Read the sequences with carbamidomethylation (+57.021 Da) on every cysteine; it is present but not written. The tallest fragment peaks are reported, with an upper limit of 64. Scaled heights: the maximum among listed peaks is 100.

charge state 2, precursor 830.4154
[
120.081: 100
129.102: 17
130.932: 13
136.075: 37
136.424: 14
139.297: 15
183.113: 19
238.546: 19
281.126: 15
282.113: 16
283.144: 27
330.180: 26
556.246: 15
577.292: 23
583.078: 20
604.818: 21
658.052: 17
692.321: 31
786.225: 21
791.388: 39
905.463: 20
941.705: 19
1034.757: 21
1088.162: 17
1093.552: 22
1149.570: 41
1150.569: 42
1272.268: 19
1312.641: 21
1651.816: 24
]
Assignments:
m/z 577.292: y6
m/z 692.321: y7 +D
m/z 791.388: y8 +V
m/z 1149.570: y12
m/z 1312.641: y13 +Y
m/z 129.102: y1-H2O
m/z 183.113: b2-H2O
m/z 330.180: b3-H2O
m/z 120.081: imm. F
m/z 136.075: imm. Y
m/z 1150.569: y12 iso1
Plausible peptides:
1. VTFYGSTLVDNSSAAK (confidence 90%)
Modified residues: none | Calculated mass: 1658.8152 Da | Mass error: +0.7 ppm | Share of listed intensity explained: 53% | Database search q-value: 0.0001 | Taxon: Sparus aurata | Order not fixed by the main ion series: V1-F3, G5-L8, N11-K16

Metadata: Organism of origin: Sparus aurata. Sample conditions: material: liver; trial: overcrowding; time: 54 days. The protease used was trypsin. The experiment used Q Exactive as its mass spectrometer.